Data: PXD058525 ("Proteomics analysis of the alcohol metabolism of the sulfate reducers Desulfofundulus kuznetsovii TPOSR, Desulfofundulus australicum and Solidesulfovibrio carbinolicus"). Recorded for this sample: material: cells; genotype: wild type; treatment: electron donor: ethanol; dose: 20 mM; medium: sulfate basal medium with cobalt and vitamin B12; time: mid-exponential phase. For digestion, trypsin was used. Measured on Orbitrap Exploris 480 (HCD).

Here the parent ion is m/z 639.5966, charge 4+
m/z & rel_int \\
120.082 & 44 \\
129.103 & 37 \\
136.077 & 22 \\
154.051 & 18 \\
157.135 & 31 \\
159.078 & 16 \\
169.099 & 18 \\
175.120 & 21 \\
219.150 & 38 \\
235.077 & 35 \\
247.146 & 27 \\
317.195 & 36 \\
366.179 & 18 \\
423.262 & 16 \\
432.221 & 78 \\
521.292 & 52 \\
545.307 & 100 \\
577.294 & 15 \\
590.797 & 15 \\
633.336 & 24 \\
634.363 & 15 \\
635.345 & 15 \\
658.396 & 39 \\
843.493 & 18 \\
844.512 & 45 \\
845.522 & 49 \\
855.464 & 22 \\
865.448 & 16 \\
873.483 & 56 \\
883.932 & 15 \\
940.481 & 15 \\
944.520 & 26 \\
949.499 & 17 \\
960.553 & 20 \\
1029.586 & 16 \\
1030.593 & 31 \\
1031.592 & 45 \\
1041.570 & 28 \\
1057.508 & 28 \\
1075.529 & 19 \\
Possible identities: {"SM[+15.9949]LTVHIDGKTTTIPAGGTILDAAR": "90%"}
Elemental formula: C109H187N31O37S | Matched intensity: 51% | Backbone bonds with an ion: 9 of 24 | Protein: NADH:ubiquinone oxidoreductase (C3Y92_00840, A0A4V0YQC9) | Order not shown by the fragments: S1-M2, L3-I14, G17-T19
Assigned peaks: int. GT = 159.078, int. PA = 169.099, y1 = 175.120, b2 = 235.077, y3 = 317.195, int. HID = 366.179, y4 = 432.221, y11++ = 521.292, y5 = 545.307, b19+++ = 633.336, prec-NH3++++ = 635.345, y6 = 658.396, y9-H2O = 855.464, y9 = 873.483, b19-H2O++ = 940.481, y10 = 944.520, b19++ = 949.499, y11 = 1041.570